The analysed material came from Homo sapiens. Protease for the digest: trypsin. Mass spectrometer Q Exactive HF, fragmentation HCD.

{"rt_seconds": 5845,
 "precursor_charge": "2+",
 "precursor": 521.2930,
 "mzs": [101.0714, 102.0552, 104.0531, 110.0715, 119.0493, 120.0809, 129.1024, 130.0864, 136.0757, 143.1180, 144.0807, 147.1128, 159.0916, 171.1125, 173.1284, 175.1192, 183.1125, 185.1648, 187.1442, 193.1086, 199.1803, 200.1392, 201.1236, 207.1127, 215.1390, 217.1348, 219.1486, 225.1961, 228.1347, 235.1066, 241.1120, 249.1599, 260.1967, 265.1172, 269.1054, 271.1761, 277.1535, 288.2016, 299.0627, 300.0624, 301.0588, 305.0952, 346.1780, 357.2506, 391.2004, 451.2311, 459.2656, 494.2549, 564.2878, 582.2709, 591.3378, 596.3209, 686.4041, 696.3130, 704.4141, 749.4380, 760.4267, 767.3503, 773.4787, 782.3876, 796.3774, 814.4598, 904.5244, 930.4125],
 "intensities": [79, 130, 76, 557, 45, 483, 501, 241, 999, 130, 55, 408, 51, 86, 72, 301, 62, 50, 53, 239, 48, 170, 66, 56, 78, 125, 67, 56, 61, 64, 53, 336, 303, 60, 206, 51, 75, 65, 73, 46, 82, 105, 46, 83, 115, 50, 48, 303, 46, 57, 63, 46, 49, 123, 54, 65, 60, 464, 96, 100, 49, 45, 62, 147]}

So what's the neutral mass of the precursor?
The expression (m/z − 1.00728) × 2 evaluates to 1040.571 Da.

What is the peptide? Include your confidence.
HMTLLADLK
Estimated confidence: very high

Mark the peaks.
104.0531 Imm-M
110.0715 Imm-H
129.1024 y1-18
130.0864 y1-17
147.1128 y1
241.1120 a2
260.1967 y2
269.1054 b2
271.1761 y5-18^2
346.1780 internal MTL
459.2656 internal MTLL
596.3209 b5
773.4787 y7
782.3876 b7
904.5244 y8
Probable co-eluting peptide: LYANMFER (2+), giving y1 175.1192, b2 277.1535, y3 451.2311, y4 582.2709, y5 696.3130, y6 767.3503, y7 930.4125